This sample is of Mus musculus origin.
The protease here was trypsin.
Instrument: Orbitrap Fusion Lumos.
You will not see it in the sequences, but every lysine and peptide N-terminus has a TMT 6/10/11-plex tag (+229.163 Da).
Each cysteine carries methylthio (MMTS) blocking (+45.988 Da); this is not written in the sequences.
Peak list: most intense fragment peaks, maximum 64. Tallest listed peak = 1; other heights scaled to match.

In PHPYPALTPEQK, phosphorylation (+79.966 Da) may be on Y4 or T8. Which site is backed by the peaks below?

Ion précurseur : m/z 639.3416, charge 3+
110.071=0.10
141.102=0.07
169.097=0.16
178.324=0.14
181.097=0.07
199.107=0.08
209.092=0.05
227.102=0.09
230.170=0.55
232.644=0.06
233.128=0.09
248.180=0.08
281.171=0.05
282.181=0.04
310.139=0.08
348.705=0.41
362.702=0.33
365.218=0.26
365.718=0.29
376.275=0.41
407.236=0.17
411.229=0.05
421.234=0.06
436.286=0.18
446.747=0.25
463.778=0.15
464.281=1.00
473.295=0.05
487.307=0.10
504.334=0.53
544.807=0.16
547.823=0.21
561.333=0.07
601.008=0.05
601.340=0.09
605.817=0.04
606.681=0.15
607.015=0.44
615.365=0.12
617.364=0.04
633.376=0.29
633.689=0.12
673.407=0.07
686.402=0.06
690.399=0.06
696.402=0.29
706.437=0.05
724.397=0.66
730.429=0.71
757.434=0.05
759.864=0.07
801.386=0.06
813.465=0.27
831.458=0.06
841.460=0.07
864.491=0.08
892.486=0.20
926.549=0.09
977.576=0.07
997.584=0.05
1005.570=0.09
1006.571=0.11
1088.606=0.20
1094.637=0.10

With the modification on T8 there is a fit to b4++ at 362.702, b6++ at 446.747 and b4 at 724.397; with it on Y4 there is not. Position of the modification: T8. Written out: PHPYPALT(+79.97)PEQK.

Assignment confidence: firm, 99%
Assigned peaks: 464.281 b2, 730.429 y4, 724.397 b4, 230.170 cleaved tag, 504.334 y2, 376.275 y1, 362.702 b4++, 633.376 y3, 696.402 a4, 365.718 y4++, 813.465 y5-H3PO4, 446.747 b6++, 547.823 y8-H3PO4++, 1088.606 b8-H3PO4, 892.486 b6, 436.286 a2, 407.236 y5-H3PO4++, 169.097 internal PA, 544.807 b8-H3PO4++, 606.681 precursor-H3PO4+++, 463.778 y6-H3PO4++, 615.365 y3-H2O, 1006.571 b7 isotope, 487.307 y2-NH3, 1094.637 y8-H3PO4, 110.071 immonium H, 1005.570 b7, 227.102 internal PE, 926.549 y6-H3PO4, 199.107 internal PE-CO, 864.491 a6, 561.333 b3, 141.102 internal PA-CO, 977.576 a7, 232.644 b2++, 411.229 b5++, 997.584 y7-H3PO4, 209.092 internal PE-H2O, 281.171 b3++, 282.181 internal PAL